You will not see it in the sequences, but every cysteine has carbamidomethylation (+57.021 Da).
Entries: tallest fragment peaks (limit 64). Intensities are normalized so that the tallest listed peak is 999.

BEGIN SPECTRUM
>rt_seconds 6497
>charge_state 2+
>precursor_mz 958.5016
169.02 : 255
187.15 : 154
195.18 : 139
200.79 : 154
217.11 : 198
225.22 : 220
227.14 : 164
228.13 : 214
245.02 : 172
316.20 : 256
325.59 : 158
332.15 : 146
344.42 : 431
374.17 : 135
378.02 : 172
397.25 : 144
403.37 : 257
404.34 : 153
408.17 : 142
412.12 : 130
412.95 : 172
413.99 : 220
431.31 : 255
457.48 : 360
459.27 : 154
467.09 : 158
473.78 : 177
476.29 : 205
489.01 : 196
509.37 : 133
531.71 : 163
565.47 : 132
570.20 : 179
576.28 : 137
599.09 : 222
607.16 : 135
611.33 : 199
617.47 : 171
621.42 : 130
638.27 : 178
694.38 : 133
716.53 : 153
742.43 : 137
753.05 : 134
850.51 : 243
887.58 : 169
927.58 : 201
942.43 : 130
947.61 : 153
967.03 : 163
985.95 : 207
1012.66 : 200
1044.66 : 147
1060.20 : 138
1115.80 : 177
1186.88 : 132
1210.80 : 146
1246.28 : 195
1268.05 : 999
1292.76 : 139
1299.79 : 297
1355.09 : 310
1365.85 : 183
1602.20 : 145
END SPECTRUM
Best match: TLTTAEIAADLQDAAGNLK
Estimated confidence: probable
Modified residues: none
Monoisotopic mass: 1914.9898 Da
Mass error: -0.6 ppm
Matched intensity: 15%
Precursor neutral mass: 1914.989 Da
Residues whose order the peaks leave open: T1-T3, T4-E6, D10-A15, N17-K19
What each peak is:
| m/z | ion |
|---|---|
| 374.17 | y3 |
| 431.31 | y4 |
| 1044.66 | y10 |
| 1115.80 | y11 |
| 1186.88 | y12 |
| 1299.79 | y13 |
| 316.20 | b3 |
| 617.47 | b6 |
| 1210.80 | b12-H2O |
| 187.15 | a2 |

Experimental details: Digestion enzyme: trypsin. Frag. method: HCD. Expect fragment mass errors of up to 0.5 m/z.